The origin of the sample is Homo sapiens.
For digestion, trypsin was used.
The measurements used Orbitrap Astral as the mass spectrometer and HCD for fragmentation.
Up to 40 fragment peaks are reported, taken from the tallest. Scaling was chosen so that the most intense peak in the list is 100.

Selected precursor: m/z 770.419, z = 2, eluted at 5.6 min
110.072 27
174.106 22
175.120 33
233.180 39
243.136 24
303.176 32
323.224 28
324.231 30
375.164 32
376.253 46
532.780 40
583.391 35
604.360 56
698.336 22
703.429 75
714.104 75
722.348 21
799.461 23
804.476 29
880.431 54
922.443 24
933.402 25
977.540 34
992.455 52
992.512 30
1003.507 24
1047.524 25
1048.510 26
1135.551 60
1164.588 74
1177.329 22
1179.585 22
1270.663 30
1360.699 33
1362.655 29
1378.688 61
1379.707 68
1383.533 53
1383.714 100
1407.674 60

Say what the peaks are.
175.120 = y1 +R, 303.176 = y2 +Q, 1164.588 = y9, 376.253 = b1 +[TMTpro]-A, 604.360 = b3 +VE, 703.429 = b4 +V, 1047.524 = y8-H2O

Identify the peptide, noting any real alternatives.
[TMTpro]-AVEVELEYQR
Estimated confidence: 0.99
Alternative assignments: none in contention

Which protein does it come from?
Disheveled-associated activator of morphogenesis 2 (DAAM2, Q86T65), residues 890 to 899.